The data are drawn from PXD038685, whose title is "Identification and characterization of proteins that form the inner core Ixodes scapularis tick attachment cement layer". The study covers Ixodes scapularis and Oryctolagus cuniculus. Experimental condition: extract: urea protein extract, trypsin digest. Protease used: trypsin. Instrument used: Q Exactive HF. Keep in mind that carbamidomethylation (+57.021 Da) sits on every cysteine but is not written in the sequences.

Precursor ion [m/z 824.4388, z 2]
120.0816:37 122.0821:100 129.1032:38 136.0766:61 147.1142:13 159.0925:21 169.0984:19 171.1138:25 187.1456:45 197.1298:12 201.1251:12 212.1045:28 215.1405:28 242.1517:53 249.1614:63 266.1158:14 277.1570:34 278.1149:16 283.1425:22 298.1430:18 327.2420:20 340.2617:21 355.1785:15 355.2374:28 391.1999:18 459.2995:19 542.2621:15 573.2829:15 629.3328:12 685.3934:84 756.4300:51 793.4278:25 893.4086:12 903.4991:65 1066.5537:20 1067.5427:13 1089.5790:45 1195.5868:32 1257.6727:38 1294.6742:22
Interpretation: LYNPAWFAPEALQK (high)
Chemical formula: C80H114N18O20
Monoisotopic mass: 1646.8457 Da
Error: +10.5 ppm
Explained intensity: 64%
Bonds covered: 8 of 13
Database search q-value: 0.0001
Protein: Tyrosine kinase, putative (8027223, B7PB17)
Location: 347-360
Organism: Ixodes scapularis
Measured neutral mass: 1646.863 Da
Order not shown by the fragments: L1-Y2, P4-A5, P9-E10, A11-Q13
Fragment assignments: 685.3934 is y6, 903.4991 is y8, 249.1614 is a2, 136.0766 is Y immonium, 242.1517 is internal-LQ, 756.4300 is y7, 1089.5790 is y9, 129.1032 is y1-H2O, 1257.6727 is y11, 120.0816 is F immonium, 277.1570 is b2, 212.1045 is internal-NP, 283.1425 is internal-NPA, 159.0925 is W immonium, 459.2995 is y4, 169.0984 is internal-PA, 391.1999 is b3, 298.1430 is internal-APE, 278.1149 is internal-YN, 573.2829 is internal-PAWFA, 542.2621 is b5-NH3, 355.1785 is internal-PAW, 147.1142 is y1